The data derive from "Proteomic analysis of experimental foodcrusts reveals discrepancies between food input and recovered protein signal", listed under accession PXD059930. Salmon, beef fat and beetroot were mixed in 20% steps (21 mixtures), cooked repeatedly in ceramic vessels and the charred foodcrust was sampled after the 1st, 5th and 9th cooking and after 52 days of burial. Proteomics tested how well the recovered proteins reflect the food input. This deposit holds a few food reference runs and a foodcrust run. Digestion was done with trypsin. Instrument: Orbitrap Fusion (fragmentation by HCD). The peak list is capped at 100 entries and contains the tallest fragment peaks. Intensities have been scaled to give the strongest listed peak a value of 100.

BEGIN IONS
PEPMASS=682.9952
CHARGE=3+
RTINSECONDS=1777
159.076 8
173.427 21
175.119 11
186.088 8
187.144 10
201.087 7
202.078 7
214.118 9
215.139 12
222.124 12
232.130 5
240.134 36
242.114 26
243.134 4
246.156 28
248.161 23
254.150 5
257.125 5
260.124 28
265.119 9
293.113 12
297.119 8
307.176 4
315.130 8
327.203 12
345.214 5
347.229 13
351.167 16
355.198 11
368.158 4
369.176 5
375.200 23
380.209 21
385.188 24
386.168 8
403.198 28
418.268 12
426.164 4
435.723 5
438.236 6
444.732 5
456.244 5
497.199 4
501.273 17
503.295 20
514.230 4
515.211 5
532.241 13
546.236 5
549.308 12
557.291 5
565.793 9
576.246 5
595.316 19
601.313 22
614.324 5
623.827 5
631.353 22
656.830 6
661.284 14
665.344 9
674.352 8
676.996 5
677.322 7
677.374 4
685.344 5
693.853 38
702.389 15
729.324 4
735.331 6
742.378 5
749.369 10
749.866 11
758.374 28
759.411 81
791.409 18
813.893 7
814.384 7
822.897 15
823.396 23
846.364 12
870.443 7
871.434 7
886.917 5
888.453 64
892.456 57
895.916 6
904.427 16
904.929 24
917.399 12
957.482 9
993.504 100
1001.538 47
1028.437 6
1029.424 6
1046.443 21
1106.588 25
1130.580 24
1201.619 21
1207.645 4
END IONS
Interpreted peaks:
mz,ion
759.41,y7
888.45,y8
1001.54,y9
693.85,y13(2+)
240.13,b2
403.20,b3
758.37,y14(2+)
246.16,y2
1130.58,y10
904.93,y16(2+) M+1
385.19,b3-18
823.40,y15(2+) M+1
375.20,y3
631.35,y5
601.31,y11(2+)
380.21,y7(2+)
1201.62,y11
1046.44,b9
503.30,y4
501.27,y9(2+)
904.43,y16(2+)
822.90,y15(2+)
702.39,y6
661.28,b5
532.24,b4
917.40,b8
293.11,YE internal
846.36,b7
215.14,EL-28 internal
222.12,b2-18
175.12,y1
749.87,y14-17(2+)
749.37,y14-18(2+)
565.79,y10(2+)
665.34,y12(2+)
265.12,YE-28 internal
297.12,EGQ-18 internal
186.09,GQ internal
315.13,EGQ internal
386.17,b3-17
813.89,y15-18(2+)
677.32,prec-17(3+)
871.43,y8-17
201.09,AE internal
814.38,y15-17(2+)
870.44,y8-18
656.83,y12-17(2+)
1029.42,b9-17
1028.44,b9-18
895.92,y16-17(2+)
685.34,y13-17(2+)
742.38,y7-17
515.21,b4-17
444.73,y8(2+)
435.72,y8-18(2+)
614.32,y5-17
257.13,GQA internal
677.00,prec-18(3+)
514.23,b4-18
243.13,EL internal
307.18,y5-18(2+)
Rank 1: (-17.03)-QKYEEGQAELEGAQKEAR (very high, 99%)
Modifications: cyclisation to pyroglutamate on the N-terminus
Calculated monoisotopic mass: 2045.9654 Da
Intensity explained: 64%
Backbone bonds with an ion: 16 of 17
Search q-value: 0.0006
Measured neutral mass: 2045.964 Da